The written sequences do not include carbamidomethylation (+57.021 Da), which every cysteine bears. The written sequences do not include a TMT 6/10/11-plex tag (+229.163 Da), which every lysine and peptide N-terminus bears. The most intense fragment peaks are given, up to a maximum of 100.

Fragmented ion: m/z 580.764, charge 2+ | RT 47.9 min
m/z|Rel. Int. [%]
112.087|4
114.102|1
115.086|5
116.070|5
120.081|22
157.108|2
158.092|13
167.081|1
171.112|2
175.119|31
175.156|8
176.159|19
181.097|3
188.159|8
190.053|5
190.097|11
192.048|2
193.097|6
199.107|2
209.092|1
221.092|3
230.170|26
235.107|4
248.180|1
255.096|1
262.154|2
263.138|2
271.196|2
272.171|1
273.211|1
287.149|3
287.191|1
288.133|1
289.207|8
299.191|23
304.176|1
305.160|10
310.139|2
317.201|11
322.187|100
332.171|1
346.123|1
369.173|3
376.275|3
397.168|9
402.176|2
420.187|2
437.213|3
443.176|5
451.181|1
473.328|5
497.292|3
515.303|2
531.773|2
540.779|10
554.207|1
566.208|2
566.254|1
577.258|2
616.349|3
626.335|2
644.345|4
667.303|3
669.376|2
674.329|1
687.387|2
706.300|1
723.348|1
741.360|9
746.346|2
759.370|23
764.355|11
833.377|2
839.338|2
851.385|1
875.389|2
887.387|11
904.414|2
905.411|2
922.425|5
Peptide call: S[Phospho]PTEDFR (prob. 99%)
Mods: phosphorylation on S1; Intensity explained: 55%; Bond coverage: 6 of 6; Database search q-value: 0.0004; From protein: RNA-binding protein 12B (RBM12B, Q8IXT5); Position in protein: 638-644; Observed mass: 1159.513 Da; Order not fixed by the main ion series: none
Peak identities: 112.087: immonium R-17, 120.081: immonium F, 157.108: y1-18, 158.092: y1-17, 171.112: int. PT-28, 175.119: y1, 181.097: int. PT-18, 199.107: int. PT, 230.170: cleaved tag, 304.176: y2-18, 305.160: y2-17, 322.187: y2, 346.123: int. TED, 369.173: a1, 397.168: b1, 420.187: y3-17, 437.213: y3, 443.176: int. PTED, 497.292: b3-98, 531.773: prec-98(2+), 566.254: y4, 577.258: b3-18, 626.335: b4-98, 667.303: y5, 706.300: b4-18, 741.360: b5-98, 746.346: y6-18, 764.355: y6, 839.338: b5

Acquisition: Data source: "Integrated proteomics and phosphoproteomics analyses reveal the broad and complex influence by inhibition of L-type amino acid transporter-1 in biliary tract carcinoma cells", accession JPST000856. The sample is from Homo sapiens. Conditions of this sample: strain: KKU-100; material: biliary tract cancer cells; extract: IMAC phosphopeptide enrichment. The digest was prepared with trypsin. Instrument: Q Exactive.